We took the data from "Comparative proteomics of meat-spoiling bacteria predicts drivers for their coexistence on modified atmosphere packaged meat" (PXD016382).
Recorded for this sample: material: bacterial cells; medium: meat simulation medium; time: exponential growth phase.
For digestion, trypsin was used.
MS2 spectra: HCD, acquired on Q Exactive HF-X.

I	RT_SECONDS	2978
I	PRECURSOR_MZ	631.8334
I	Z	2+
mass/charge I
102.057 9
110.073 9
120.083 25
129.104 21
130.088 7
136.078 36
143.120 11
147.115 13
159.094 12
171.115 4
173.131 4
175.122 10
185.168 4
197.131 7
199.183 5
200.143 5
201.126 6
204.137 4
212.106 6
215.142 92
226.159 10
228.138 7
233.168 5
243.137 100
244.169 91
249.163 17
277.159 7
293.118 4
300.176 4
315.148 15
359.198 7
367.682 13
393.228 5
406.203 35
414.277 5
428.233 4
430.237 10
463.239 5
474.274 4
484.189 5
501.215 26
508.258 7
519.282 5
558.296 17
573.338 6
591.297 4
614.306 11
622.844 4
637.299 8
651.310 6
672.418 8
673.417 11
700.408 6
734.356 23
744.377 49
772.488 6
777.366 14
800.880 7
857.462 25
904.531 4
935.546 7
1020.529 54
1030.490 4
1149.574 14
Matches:
- IEYLWQADPK (very strong)
Modifications: none; Elemental formula: C60H87N13O17; Mass error: +14.2 ppm; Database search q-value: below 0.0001; Stretches of unproven order: none
Ion assignments:
| m/z | ion |
|---|---|
| 243.14 | b2 |
| 215.14 | a2 |
| 244.17 | y2 |
| 1020.53 | y8 |
| 744.38 | y6 |
| 136.08 | immonium Y |
| 406.20 | b3 |
| 501.22 | WQAD internal |
| 857.46 | y7 |
| 129.10 | y1-H2O |
| 249.16 | YL-CO internal |
| 558.30 | y5 |
| 315.15 | WQ internal |
| 1149.57 | y9 |
| 147.12 | y1 |
| 159.09 | immonium W |
| 430.24 | y4 |
| 226.16 | y2-H2O |
| 102.06 | immonium E |
| 277.16 | YL internal |
| 359.20 | y3 |
| 130.09 | y1-NH3 |
| 463.24 | YLW internal |
| 591.30 | YLWQ internal |
| 428.23 | LWQ internal |
| 300.18 | LW internal |
| 293.12 | EY internal |
Probable second peptide in the scan: EILNGKYDDLPEDAFR (3+, m/z 632.32): y1 175.12, y3 393.23, y4 508.26, y5 637.30, y6 734.36